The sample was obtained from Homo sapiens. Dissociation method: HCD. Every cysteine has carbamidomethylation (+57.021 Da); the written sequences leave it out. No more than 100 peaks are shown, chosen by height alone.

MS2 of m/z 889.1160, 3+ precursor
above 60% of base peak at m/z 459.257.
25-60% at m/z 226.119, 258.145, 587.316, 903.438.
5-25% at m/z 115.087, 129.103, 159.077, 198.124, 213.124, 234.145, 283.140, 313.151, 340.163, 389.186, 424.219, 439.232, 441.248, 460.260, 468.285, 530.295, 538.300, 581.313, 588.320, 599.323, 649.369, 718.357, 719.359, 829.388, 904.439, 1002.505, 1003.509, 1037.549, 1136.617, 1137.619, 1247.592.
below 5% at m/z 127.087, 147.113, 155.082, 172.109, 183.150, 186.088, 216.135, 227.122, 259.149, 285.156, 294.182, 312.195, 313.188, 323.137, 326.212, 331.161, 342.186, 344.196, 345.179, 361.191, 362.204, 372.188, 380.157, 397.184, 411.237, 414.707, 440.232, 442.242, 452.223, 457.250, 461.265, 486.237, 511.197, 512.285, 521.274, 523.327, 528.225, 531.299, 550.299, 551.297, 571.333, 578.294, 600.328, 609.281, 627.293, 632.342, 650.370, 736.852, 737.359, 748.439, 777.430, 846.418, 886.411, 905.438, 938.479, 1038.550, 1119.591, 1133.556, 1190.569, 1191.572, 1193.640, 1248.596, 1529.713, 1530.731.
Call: TGVMPLPQNVVGPQGGMVGQMGAPQSK
Match confidence: very strong, 99%
Mods: none; Molecular formula: C113H189N33O35S3; Mass error: +2.8 ppm; Cleavages seen: 22 of 26; Source protein: Stromal membrane-associated protein 1 (SMAP1, Q8IYB5); Precursor neutral mass: 2664.326 Da; Residues the ladder does not order: T1-G2, P7-N9, P13-Q14
Fragment assignments: 127.087: int. GP-28 | 129.103: y1-18 | 147.113: y1 | 155.082: int. GP | 159.077: b2 | 186.088: int. QG | 198.124: int. PQ-28 | 216.135: y2-18 | 226.119: int. PQ | 227.122: int. PQ isotope | 234.145: y2 | 258.145: b3 | 259.149: b3 isotope | 283.140: int. GPQ | 285.156: y6-18^2+ | 313.151: int. PQS | 313.188: int. NVV | 340.163: int. PQN | 342.186: int. MPL | 344.196: y3-18 | 345.179: y3-17 | 361.191: a4 | 362.204: y3 | 389.186: b4 | 414.707: y8-18^2+ | 439.232: int. PQNV | 440.232: int. PQNV isotope | 441.248: y4-18 | 452.223: y9^2+ | 459.257: y4 | 460.260: y4 isotope | 461.265: y4 2nd isotope | 486.237: b5 | 512.285: y5-18 | 530.295: y5 | 531.299: y5 isotope | 538.300: int. PQNVV | 550.299: int. PLPQN | 571.333: a6 | 581.313: b6-18 | 587.316: y6 | 588.320: y6 isotope | 599.323: b6 | 600.328: b6 isotope | 649.369: int. PLPQNV | 650.370: int. PLPQNV isotope | 718.357: y7 | 719.359: y7 isotope | 736.852: y15^2+ | 737.359: y15^2+ isotope | 829.388: y8-17 | 846.418: y8 | 886.411: y9-17 | 903.438: y9 | 904.439: y9 isotope | 905.438: y9 2nd isotope | 938.479: b9 | 1002.505: y10 | 1003.509: y10 isotope | 1037.549: b10 | 1038.550: b10 isotope | 1119.591: b11-17 | 1133.556: y11 | 1136.617: b11 | 1137.619: b11 isotope | 1190.569: y12 | 1191.572: y12 isotope | 1193.640: b12 | 1247.592: y13 | 1248.596: y13 isotope | 1529.713: y16